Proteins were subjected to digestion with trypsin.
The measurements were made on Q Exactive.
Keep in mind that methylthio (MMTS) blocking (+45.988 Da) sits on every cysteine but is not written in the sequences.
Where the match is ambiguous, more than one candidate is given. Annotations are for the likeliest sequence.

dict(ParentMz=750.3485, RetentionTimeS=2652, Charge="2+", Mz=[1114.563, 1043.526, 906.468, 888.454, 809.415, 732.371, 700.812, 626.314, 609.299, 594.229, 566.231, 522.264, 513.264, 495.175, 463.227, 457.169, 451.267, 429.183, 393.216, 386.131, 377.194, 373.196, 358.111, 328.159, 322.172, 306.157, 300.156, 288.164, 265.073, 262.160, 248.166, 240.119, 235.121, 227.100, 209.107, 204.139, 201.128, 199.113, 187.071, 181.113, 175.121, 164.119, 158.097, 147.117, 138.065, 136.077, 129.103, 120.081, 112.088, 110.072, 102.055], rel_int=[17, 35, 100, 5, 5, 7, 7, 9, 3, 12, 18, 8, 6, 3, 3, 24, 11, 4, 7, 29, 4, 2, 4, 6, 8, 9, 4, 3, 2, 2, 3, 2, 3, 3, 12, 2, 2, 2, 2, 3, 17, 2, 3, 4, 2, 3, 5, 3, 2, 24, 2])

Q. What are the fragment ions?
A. y1 at 175.121; y4 at 522.264; y5 at 609.299; y7 at 809.415; y8 at 906.468; y9 at 1043.526; y10 at 1114.563; y11²⁺ at 626.314; y12²⁺ at 700.812; b3 at 386.131; b4 at 457.169; b5 at 594.229; y8-H2O at 888.454; y9-H2O²⁺ at 513.264; a5 at 566.231; HP internal at 235.121; AHP internal at 306.157; immonium E at 102.055; immonium H at 110.072; immonium R-NH3 at 112.088; immonium F at 120.081

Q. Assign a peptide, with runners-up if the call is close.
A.
  VCHAHPTVSEAFR | 0.99

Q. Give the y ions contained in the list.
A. y1, y4, y5, y7, y8, y9, y10, y11 and y12.

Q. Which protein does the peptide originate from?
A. Dihydrolipoyl dehydrogenase (RCJMB04_3f8, Q5ZM32), residues 482 to 494; it is shared, with other genes numbering 1.

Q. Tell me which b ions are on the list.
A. b3, b4 and b5.

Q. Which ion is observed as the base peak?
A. The signal at m/z 906.468 is annotated y8: the last 8 residues (PTVSEAFR), charge 1+.